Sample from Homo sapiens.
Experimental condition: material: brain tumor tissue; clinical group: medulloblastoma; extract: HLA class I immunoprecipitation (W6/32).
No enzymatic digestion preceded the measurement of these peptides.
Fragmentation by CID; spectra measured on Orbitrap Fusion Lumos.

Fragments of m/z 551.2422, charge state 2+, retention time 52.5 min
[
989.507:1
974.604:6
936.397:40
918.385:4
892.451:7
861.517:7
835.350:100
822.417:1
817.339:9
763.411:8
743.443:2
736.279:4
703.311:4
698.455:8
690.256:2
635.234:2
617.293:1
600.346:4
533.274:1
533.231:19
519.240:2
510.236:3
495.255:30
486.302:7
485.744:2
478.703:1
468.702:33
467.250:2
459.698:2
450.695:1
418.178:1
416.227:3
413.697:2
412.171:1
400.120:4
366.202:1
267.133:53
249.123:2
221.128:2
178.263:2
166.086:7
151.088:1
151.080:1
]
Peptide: M(ox)PSSDTTVTF
Est. probability: 0.90
Next best: none
Modified residues: oxidation on M1
Monoisotopic mass: 1100.4696 Da
Bonds covered: 4 of 9
Protein: Mitogen-activated protein kinase kinase kinase 1 (MAP3K1, Q13233)
Measured neutral mass: 1100.470 Da
Annotated peaks: y1 166.086, y2 267.133, y3 366.202, y4 467.250, b6 635.234, b7 736.279, b8 835.350, b9 936.397, y2-H2O 249.123, b8-H2O 817.339, b9-H2O 918.385, precursor-CH4SO++ 519.240